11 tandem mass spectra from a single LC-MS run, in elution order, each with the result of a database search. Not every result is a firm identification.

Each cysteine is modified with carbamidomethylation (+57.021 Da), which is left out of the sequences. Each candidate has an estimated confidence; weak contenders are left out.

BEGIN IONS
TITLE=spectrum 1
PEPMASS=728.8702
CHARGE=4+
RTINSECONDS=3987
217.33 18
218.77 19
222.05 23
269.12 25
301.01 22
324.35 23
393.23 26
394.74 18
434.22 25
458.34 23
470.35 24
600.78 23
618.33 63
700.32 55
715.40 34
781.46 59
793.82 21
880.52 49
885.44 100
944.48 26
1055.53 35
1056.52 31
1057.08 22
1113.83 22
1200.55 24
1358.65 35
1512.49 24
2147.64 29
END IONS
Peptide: RAQEALSEVALGGTAVGTGLNCHPQFAR picked at isotope +2
Est. probability: 35%
Alternative assignments: RAQEALSEVALGGTAVGTGLN(+0.98)CHPQFAR picked at isotope +1 (25%)
Deamidation and a 13C precursor both add about 1 Da.
Annotated peaks, assuming the first:
y3	393.23
y5	618.33
y11³⁺	434.22
b8	885.44
b10	1055.53

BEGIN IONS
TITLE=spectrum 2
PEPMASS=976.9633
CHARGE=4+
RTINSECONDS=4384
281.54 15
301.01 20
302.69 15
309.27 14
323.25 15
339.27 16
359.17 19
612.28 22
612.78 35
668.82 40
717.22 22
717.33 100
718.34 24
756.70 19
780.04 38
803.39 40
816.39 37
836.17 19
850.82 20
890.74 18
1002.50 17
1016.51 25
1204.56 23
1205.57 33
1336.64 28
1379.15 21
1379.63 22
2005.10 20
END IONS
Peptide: AQGEGHRDVCLIPVSAHGTNPASAAMAGMTVVPVACDR picked at isotope +2
Est. probability: 40%
Alternative assignments: AQGEGHRDVCLIPVSAHGTN(+0.98)PASAAMAGMTVVPVACDR picked at isotope +1 (20%)
Deamidation and a 13C precursor both add about 1 Da.
Annotated peaks, assuming the first:
y6	717.33
y6²⁺	359.17
y7	816.39
y9	1016.51
y11	1204.56
b11²⁺	612.28
b12	1336.64
b12²⁺	668.82
b22³⁺	756.70
b7-H2O	718.34
b11-H2O	1205.57
b11²⁺ 13C	612.78

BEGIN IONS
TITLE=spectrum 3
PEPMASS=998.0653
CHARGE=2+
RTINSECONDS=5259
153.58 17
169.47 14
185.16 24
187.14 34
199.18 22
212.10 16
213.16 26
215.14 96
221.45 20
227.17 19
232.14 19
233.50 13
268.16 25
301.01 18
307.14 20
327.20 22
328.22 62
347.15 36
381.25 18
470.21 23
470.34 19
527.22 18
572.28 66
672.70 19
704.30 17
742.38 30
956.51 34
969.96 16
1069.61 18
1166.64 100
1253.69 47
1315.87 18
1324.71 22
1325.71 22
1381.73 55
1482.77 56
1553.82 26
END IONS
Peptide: TLIIATGASPITLGLPNEGR picked at isotope +1
Est. probability: 99%
Alternative assignments: none
Annotated peaks:
y2	232.14
y5	572.28
y7	742.38
y9	956.51
y10	1069.61
y11	1166.64
y12	1253.69
y13	1324.71
y14	1381.73
y15	1482.77
y16	1553.82
b2	215.14
b3	328.22
a2	187.14
int(LI-CO)	199.18
int(PN)	212.10
int(LI)	227.17
int(GLP)	268.16
y13 13C	1325.71

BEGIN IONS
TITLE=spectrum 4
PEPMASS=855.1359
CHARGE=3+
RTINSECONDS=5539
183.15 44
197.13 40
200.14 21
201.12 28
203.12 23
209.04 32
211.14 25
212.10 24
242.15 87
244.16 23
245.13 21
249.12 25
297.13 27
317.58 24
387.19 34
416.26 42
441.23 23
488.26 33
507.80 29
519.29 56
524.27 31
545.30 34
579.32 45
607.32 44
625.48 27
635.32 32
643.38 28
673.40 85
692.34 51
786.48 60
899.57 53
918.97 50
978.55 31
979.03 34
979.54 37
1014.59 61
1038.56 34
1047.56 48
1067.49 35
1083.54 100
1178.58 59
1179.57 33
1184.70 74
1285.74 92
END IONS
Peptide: IQVEHPITEMVTGIDLIKEQIR picked at isotope +1
Est. probability: 99%
Alternative assignments: none
Annotated peaks:
y3	416.26
y4	545.30
y5	673.40
y6	786.48
y7	899.57
y8	1014.59
y8²⁺	507.80
y10	1184.70
y11	1285.74
y11²⁺	643.38
y17²⁺	978.55
b2	242.15
b5	607.32
b9	1047.56
b9²⁺	524.27
b10	1178.58
y18-NH3²⁺	1038.56
a5	579.32
int(PI-CO)	183.15
int(VT)	201.12
int(PI)	211.14
int(TGID)	387.19
int(PITE)	441.23

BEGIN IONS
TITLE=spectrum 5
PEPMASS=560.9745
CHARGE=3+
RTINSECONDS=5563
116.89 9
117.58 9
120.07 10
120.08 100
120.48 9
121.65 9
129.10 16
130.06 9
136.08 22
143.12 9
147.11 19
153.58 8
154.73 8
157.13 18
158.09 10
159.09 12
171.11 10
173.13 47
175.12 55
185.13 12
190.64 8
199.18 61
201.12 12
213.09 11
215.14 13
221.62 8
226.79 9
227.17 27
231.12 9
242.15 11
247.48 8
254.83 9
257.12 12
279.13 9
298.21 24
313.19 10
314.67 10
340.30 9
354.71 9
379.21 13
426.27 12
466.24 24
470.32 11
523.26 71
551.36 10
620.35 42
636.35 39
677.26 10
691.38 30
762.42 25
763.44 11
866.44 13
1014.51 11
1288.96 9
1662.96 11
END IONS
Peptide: LIAIQQFTELGSGFR picked at isotope +1
Est. probability: 99%
Alternative assignments: none
Annotated peaks:
y1	175.12
y3	379.21
y4	466.24
y5	523.26
y6	636.35
y8	866.44
b2	227.17
b3	298.21
y1-NH3	158.09
a2	199.18
int(LG-CO)	143.12
int(IA-CO)	157.13
int(LG)	171.11
int(IA)	185.13
int(IQ)	242.15
int(QQ)	257.12
int(AIQ)	313.19
F immonium	120.08

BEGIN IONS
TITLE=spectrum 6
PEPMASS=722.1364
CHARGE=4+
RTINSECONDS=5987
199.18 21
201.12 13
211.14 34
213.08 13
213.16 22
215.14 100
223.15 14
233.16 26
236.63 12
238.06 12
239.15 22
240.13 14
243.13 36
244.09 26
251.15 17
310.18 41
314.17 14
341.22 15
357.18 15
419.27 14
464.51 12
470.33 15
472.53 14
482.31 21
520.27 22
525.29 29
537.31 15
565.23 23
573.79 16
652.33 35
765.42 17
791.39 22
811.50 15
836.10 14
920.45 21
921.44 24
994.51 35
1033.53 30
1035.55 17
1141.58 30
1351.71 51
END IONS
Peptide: IETYYHLLLMQKPLFSAAIDQVYK picked at isotope +1
Est. probability: 90%
Alternative assignments: none
Annotated peaks:
y2	310.18
y4	537.31
y5	652.33
y6	765.42
y9	994.51
y10	1141.58
y12	1351.71
b2	243.13
b7	920.45
b8	1033.53
y4-NH3	520.27
a2	215.14
int(PL)	211.14
int(HL-CO)	223.15
int(DQ)	244.09
int(HL)	251.15
int(IDQ)	357.18
int(TYYH)	565.23
b7 13C	921.44

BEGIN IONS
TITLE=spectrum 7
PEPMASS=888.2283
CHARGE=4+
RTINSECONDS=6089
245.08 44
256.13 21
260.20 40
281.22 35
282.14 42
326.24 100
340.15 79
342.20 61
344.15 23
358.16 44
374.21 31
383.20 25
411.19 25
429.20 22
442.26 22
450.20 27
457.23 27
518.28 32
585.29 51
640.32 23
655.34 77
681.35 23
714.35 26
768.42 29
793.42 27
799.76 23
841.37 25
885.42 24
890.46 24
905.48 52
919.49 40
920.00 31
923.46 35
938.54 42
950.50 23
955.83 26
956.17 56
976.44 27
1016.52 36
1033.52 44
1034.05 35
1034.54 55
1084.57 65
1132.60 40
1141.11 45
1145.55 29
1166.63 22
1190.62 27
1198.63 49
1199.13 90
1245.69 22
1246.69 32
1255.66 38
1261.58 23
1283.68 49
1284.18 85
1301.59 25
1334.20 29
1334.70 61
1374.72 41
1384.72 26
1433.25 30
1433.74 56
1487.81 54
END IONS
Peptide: VLILDEPTTGLDITTQHNVIELVQHLHEELK picked at isotope +2
Est. probability: 99%
Alternative assignments: none
Annotated peaks:
y2	260.20
y4	518.28
y5	655.34
y6	768.42
y7	905.48
y9	1132.60
y10	1245.69
y11	1374.72
y12	1487.81
y15²⁺	919.49
y17²⁺	1034.05
y18²⁺	1084.57
y19²⁺	1141.11
y20²⁺	1198.63
y22²⁺	1283.68
y23²⁺	1334.20
y24²⁺	1384.72
y25²⁺	1433.25
y25³⁺	955.83
b3	326.24
y8-NH3	1016.52
int(LDE-H2O)	340.15
int(ILD)	342.20
int(LDE)	358.16
int(EPTT)	429.20
int(PTTGLD)	585.29
y25³⁺ 13C	956.17
y20²⁺ 13C	1199.13
y10 13C	1246.69
y22²⁺ 13C	1284.18
y23²⁺ 13C	1334.70

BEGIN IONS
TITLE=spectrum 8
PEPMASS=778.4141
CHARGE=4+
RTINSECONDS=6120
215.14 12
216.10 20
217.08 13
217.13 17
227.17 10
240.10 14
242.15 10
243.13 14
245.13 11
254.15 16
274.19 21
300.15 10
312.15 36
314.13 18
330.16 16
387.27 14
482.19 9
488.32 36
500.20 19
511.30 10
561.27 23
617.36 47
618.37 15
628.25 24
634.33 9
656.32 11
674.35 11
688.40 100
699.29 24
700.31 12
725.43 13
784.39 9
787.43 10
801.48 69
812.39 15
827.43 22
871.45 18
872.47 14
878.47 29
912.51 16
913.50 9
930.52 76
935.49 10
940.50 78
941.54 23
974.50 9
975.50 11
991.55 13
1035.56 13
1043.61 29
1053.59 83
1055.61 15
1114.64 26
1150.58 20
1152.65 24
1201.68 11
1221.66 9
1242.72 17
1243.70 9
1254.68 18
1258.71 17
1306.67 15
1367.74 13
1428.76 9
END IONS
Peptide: KLGVQADDLLVSQPDTGEQALEIAETLVR picked at isotope +2
Est. probability: 99%
Alternative assignments: none
Annotated peaks:
y2	274.19
y3	387.27
y4	488.32
y5	617.36
y6	688.40
y7	801.48
y8	930.52
y9	1043.61
y10	1114.64
y13	1428.76
y16²⁺	871.45
b8	827.43
b9	940.50
b10	1053.59
b11	1152.65
b13	1367.74
y8-H2O	912.51
y8-NH3	913.50
b12-H2O	1221.66
int(TL)	215.14
int(SQ)	216.10
int(DT)	217.08
int(LL)	227.17
int(LE)	243.13
int(PDT)	314.13
int(PDTGE)	500.20
int(PDTGEQ)	628.25

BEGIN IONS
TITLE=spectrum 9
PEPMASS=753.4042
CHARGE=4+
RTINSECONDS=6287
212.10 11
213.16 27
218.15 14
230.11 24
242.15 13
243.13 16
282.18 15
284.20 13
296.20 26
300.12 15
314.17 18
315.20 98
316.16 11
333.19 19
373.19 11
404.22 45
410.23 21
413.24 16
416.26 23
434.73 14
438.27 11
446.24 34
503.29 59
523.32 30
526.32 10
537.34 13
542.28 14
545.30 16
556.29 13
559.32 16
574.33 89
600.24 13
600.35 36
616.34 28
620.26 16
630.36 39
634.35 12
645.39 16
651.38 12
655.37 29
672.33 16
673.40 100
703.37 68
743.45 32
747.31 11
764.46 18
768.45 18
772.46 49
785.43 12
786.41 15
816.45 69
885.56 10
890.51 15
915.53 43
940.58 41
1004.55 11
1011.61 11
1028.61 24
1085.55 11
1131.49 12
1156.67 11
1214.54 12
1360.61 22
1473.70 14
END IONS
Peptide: AGLPVVNIPGCPAHPDWITQIVVAVATGR picked at isotope +2
Est. probability: 75%
Alternative assignments: AGLPVVNIPGCPAHPDWITQ(+0.98)IVVAVATGR picked at isotope +1 (15%)
Deamidation and a 13C precursor both add about 1 Da.
Annotated peaks, assuming the first:
y3	333.19
y4	404.22
y5	503.29
y6	574.33
y7	673.40
y8	772.46
b3	242.15
b5	438.27
b6	537.34
b7	651.38
b8	764.46
y3-NH3	316.16
b7-NH3	634.35
int(ATG-H2O)	212.10
int(ATG)	230.11
int(PVV)	296.20
int(PVVNI)	523.32
int(PGCPAH)	620.26

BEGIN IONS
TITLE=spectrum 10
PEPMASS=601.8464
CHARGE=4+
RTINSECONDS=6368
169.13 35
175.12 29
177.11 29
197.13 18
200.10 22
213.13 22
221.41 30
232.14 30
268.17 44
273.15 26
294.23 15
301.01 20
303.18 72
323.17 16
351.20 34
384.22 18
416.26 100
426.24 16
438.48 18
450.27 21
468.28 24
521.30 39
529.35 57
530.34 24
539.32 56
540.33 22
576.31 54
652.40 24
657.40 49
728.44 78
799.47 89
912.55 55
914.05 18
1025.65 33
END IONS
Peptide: GVPVATVAIGGAENAALLAAQILAGR picked at isotope +1
Est. probability: 90%
Alternative assignments: none
Annotated peaks:
y1	175.12
y2	232.14
y3	303.18
y4	416.26
y5	529.35
y6	657.40
y7	728.44
y8	799.47
y9	912.55
y10	1025.65
y11-NH3²⁺	540.33
int(VP-CO)	169.13
int(VP)	197.13
int(AQ)	200.10
int(PVA)	268.17
int(LAAQ)	384.22
int(PVATV)	468.28
int(PVATVA)	539.32

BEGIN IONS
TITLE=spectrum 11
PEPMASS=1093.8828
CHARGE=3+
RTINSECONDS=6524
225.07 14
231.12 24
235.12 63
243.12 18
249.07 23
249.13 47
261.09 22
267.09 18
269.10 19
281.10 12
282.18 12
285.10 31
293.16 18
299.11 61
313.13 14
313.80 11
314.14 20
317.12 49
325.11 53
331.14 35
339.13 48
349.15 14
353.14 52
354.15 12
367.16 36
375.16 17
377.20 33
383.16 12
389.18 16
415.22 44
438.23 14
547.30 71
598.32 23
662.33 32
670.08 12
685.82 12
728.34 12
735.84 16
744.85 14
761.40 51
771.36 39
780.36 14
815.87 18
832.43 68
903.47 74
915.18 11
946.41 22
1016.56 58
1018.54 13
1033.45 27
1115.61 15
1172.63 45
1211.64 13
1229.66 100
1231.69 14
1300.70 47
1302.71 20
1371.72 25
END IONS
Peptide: VSLDPDTSMSPGSLTAAYLAAGGVLAAVDAVMAR picked at isotope +2
Est. probability: 90%
Alternative assignments: none
Annotated peaks:
y3	377.20
y5	547.30
y6	662.33
y7	761.40
y8	832.43
y9	903.47
y10	1016.56
y11	1115.61
y12	1172.63
y13	1229.66
y14	1300.70
y15	1371.72
b4	415.22
b7	728.34
b9	946.41
b10	1033.45
y13-H2O	1211.64
b3-H2O	282.18
int(PDT)	314.14

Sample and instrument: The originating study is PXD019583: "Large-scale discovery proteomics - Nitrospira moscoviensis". Taxonomy: Nitrospira moscoviensis. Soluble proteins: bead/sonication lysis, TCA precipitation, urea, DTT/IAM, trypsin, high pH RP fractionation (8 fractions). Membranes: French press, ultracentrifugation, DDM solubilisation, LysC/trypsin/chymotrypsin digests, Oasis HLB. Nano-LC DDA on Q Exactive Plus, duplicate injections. The sample: run type: fraction series; strain: M-1; genome: NZ_CP011801.1; material: cells; medium: NOB mineral salts medium with nitrite; setting: membrane bioreactor, steady state; extract: soluble protein fraction, high pH reversed-phase fractionated; fraction: high pH fraction 8. Enzymatic digestion was performed using trypsin.